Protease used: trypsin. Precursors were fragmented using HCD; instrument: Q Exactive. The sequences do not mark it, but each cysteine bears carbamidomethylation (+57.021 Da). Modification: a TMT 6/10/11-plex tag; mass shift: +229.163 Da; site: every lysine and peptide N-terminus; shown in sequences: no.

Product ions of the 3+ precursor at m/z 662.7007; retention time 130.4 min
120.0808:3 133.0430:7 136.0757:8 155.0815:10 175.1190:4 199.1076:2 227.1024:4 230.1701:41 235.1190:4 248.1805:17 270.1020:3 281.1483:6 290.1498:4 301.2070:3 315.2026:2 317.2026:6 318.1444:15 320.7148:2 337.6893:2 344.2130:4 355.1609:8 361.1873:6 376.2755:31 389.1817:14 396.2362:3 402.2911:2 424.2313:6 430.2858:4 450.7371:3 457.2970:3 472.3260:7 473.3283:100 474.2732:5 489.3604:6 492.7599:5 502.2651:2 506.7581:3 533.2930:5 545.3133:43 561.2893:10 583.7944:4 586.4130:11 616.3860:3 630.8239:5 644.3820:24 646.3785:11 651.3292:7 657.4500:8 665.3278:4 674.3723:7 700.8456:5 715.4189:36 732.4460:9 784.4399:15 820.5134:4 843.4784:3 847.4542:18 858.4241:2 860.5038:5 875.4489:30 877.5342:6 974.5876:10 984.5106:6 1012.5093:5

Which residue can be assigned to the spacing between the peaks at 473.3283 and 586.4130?
A residue mass of 113.0841, that of leucine or isoleucine (L/I), matches the observed gap of 113.0847.

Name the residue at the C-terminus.
Lysine, written K.

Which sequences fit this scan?
  SIDVACHPGYALPK (0.99)

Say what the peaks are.
y(1)	376.28
y(2)	473.33
y(3)	586.41
y(4)	657.45
y(5)	820.51
y(6)	877.53
y(7)	974.59
b(1)	317.20
b(2)	430.29
b(3)	545.31
b(4)	644.38
b(5)	715.42
b(6)	875.45
b(7)	1012.51
b(7)++	506.76
b(9)++	583.79
b(10)++	665.33
b(11)++	700.85
y(4)-NH3++	320.71
y(6)-NH3	860.50
a(2)	402.29
a(4)	616.39
a(6)	847.45
a(7)	984.51
int. PG	155.08
int. HP	235.12
int. PGY	318.14
int. PGYA	389.18
int. PGYAL	502.27
imm. C(cam)	133.04
imm. Y	136.08
whole tag	230.17

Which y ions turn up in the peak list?
y1, y2, y3, y4, y5, y6 and y7.